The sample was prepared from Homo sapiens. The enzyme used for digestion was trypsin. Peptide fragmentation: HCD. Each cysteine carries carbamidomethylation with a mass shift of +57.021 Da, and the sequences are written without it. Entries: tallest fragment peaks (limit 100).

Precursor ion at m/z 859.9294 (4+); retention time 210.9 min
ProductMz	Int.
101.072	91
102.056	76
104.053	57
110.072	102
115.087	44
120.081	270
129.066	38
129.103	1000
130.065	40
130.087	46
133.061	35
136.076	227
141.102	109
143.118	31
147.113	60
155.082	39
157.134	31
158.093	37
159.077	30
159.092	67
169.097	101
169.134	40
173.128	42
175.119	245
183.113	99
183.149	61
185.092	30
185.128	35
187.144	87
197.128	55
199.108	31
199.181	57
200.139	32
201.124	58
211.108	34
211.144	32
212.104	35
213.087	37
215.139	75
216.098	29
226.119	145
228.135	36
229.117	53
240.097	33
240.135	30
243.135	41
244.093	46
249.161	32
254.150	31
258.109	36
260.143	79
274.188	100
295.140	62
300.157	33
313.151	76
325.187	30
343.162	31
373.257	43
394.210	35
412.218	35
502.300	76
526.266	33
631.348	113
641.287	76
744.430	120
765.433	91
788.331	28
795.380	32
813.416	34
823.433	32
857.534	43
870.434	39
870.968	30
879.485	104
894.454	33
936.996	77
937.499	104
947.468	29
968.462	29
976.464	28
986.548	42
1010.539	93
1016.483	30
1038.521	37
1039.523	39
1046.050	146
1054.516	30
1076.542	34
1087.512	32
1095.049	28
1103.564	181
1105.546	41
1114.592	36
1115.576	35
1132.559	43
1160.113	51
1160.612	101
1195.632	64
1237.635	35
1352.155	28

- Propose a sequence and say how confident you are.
  MKPAGSVNDM[Oxidation]ALDAFDLDRMKQEILEEVVR
Certainty: 95%

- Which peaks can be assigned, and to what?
  175.119 -> y1; 274.188 -> y2; 373.257 -> y3; 502.300 -> y4; 631.348 -> y5; 744.430 -> y6; 986.548 -> y8; 765.433 -> y12^2; 879.485 -> y14^2; 936.996 -> y15^2; 1010.539 -> y16^2; 1046.050 -> y17^2; 1103.564 -> y18^2; 1160.113 -> y19^2; 1195.632 -> y20^2; 260.143 -> b2; 243.135 -> b5^2; 158.093 -> y1-NH3; 870.968 -> y14-NH3^2; 1095.049 -> y18-NH3^2; 216.098 -> internal AGS; 226.119 -> internal PAG; 300.157 -> internal ALD; 313.151 -> internal PAGS; 412.218 -> internal PAGSV; 526.266 -> internal PAGSVN; 101.072 -> immonium Q; 102.056 -> immonium E; 104.053 -> immonium M; 120.081 -> immonium F; 937.499 -> y15^2 M+1; 1160.612 -> y19^2 M+1

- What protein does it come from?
  Ena/VASP-like protein (EVL, Q9UI08), residues 364 to 393.

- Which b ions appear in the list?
  b2 and b5.

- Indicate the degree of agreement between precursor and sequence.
  Expected m/z 859.9282; deviation +1.4 ppm.

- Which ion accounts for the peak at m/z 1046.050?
  The peak at m/z 1046.050 comes from y17^2, that is, the last 17 residues (AFDLDRMKQEILEEVVR), charge 2+.